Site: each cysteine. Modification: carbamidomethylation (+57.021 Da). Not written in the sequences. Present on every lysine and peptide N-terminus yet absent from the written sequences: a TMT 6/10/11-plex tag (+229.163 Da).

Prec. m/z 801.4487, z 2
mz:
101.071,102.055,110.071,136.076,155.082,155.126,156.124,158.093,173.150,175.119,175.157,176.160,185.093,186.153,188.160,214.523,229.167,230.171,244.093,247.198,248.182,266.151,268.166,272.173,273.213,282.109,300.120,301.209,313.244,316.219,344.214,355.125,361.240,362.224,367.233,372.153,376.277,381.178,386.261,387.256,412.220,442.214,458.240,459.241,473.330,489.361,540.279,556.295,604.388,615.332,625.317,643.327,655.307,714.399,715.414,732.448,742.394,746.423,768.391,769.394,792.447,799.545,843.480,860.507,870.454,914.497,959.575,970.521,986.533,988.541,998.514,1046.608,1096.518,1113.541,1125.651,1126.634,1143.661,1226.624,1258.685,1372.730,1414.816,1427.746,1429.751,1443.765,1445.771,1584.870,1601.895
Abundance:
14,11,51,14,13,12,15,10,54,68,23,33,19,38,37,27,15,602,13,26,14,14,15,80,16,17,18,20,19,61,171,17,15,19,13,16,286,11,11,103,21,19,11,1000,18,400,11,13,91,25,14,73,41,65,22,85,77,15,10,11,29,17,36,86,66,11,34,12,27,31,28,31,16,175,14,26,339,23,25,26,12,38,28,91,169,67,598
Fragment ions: y1 +K at 376.277, y2 +I at 489.361, y3 +D at 604.388, y4 +Q at 732.448, y5 +Q at 860.507, y6 +V at 959.575, y7 +S at 1046.608, y8 +P at 1143.661, y9 +D at 1258.685, b1 +N at 344.214, b2 +D at 459.241, b3 +P at 556.295, b4 +S at 643.327, b5 +V at 742.394, b6 +Q at 870.454, b7 +Q at 998.514, b8 +D at 1113.541, b9 +I at 1226.624, y4-NH3 at 715.414, y5-NH3 at 843.480, y8-H2O at 1125.651, y8-NH3 at 1126.634, b2-NH3 at 442.214, b4-H2O at 625.317, b8-NH3 at 1096.518, a1 at 316.219, a4 at 615.332, a5 at 714.399, a7 at 970.521, parent-H2O++ at 792.447, parent at 1601.895, internal PS at 185.093, internal QD at 244.093, internal DPS-H2O at 282.109, internal DPS at 300.120, internal QQD at 372.153, internal PSVQ at 412.220, internal PSVQQ at 540.279, internal PSVQQD at 655.307, imm Q at 101.071, whole tag at 230.171
Sequences that fit: {"NDPSVQQDIK": "confident, 99%"}
Mods: only the fixed ones; Formula: C63[13C]8H118N16[15N]2O23; Calculated monoisotopic mass: 1600.8826 Da; Precursor mass error: +0.1 ppm; Share of listed intensity explained: 77%; Backbone bonds with an ion: 9 of 9; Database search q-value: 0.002; Protein: Endoplasmic reticulum chaperone BiP (HSPA5, P11021); Residues: 104-113; Taxon: Homo sapiens; Observed mass: 1600.883 Da; Termini: one end was not made by the enzyme

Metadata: The biological source of the sample is Homo sapiens. Recorded for this sample: strain: iPSC line with NKX2-1 GFP and SFTPC tdTomato reporters; material: iPSC-derived alveolar epithelial type 2 cells; genotype: doxycycline-inducible KRAS G12D in AAVS1; extract: whole proteome; tmt mix: doxycycline vs vehicle. Digestion was done with trypsin. Instrument for these spectra: Q Exactive HF-X. Note that fragments of known charge are reported as if singly charged.